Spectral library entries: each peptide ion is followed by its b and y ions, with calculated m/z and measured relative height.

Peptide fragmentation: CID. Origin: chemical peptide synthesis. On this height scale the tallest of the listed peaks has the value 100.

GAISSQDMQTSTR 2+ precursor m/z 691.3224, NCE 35
-----
242.150(11) [b3]
276.167(15) [y2]
329.182(18) [b4]
363.199(47) [y3]
416.214(10) [b5]
464.246(100) [y4]
483.719(5) [y8^2]
527.235(12) [y9^2]
544.273(22) [b6]
570.751(58) [y10^2]
592.305(55) [y5]
627.293(87) [y11^2]
659.299(31) [b7]
662.812(3) [y12^2]
723.345(41) [y6]
790.340(24) [b8]
838.372(92) [y7]
918.399(49) [b9]
966.431(65) [y8]
1019.446(34) [b10]
1053.463(74) [y9]
1106.478(13) [b11]
1140.495(94) [y10]
1207.526(8) [b12]
1253.579(2) [y11]
-----

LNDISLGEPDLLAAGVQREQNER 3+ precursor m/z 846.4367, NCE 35
-----
304.162(1) [y2]
338.156(1) [y5^2]
343.161(8) [b3]
416.207(1) [y6^2]
418.204(1) [y3]
456.245(4) [b4]
480.236(3) [y7^2]
543.277(3) [b5]
546.263(4) [y4]
558.281(2) [y9^2]
593.800(5) [y10^2]
629.318(2) [y11^2]
656.361(9) [b6]
675.306(3) [y5]
685.860(3) [y12^2]
713.383(4) [b7]
742.402(8) [y13^2]
831.407(10) [y6]
842.425(1) [b8]
912.964(19) [y16^2]
939.478(3) [b9]
941.474(100) [y17^2]
959.465(2) [y7]
998.016(21) [y18^2]
1041.532(85) [y19^2]
1054.505(1) [b10]
1058.534(2) [y8]
1060.553(3) [b20^2]
1098.074(17) [y20^2]
1115.555(2) [y9]
1117.574(2) [b21^2]
1155.588(21) [y21^2]
1167.589(1) [b11]
1186.592(2) [y10]
1212.609(3) [y22^2]
1257.629(1) [y11]
1280.673(1) [b12]
1351.710(1) [b13]
1422.747(1) [b14]
1483.798(1) [y13]
1598.824(1) [y14]
1862.997(1) [b18]
-----

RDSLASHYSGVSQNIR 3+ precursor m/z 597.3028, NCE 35
-----
175.119(1) [y1]
201.627(1) [y3^2]
265.656(1) [y4^2]
272.135(2) [b2]
272.148(2) [b5^2]
288.203(2) [y2]
309.172(1) [y5^2]
315.664(1) [b6^2]
359.167(1) [b3]
384.193(75) [b7^2]
402.246(3) [y3]
430.733(1) [y8^2]
465.725(53) [b8^2]
472.251(3) [b4]
509.241(44) [b9^2]
512.265(6) [y9^2]
530.305(10) [y4]
537.752(21) [b10^2]
543.289(10) [b5]
580.794(7) [y10^2]
587.286(31) [b11^2]
617.337(44) [y5]
624.310(1) [y11^2]
630.321(36) [b6]
630.802(36) [b12^2]
659.829(1) [y12^2]
694.831(4) [b13^2]
716.371(11) [y13^2]
716.405(11) [y6]
751.853(10) [b14^2]
759.887(4) [y14^2]
767.379(40) [b7]
773.426(50) [y7]
808.395(9) [b15^2]
817.400(2) [y15^2]
860.458(100) [y8]
930.443(3) [b8]
1017.475(1) [b9]
1023.522(39) [y9]
1074.496(1) [b10]
1160.581(1) [y10]
1173.565(1) [b11]
1247.613(1) [y11]
-----

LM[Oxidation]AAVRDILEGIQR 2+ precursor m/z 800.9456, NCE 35
-----
261.127(8) [b2]
303.178(3) [y2]
332.164(2) [b3]
387.202(1) [b7^2]
403.201(4) [b4]
414.751(1) [y7^2]
416.262(4) [y3]
472.264(9) [y8^2]
473.283(80) [y4]
500.286(3) [b9^2]
502.269(3) [b5]
550.315(12) [y9^2]
593.318(3) [b11^2]
602.326(10) [y5]
635.367(6) [y11^2]
658.370(9) [b6]
670.886(17) [y12^2]
713.890(11) [b13^2]
715.410(14) [y6]
744.404(10) [y13^2]
773.397(100) [b7]
828.494(46) [y7]
886.482(11) [b8]
943.521(17) [y8]
999.566(8) [b9]
1099.622(4) [y9]
1128.608(45) [b10]
1185.630(4) [b11]
1198.690(8) [y10]
1269.727(1) [y11]
1298.714(7) [b12]
1340.765(3) [y12]
1426.772(11) [b13]
1487.800(1) [y13]
-----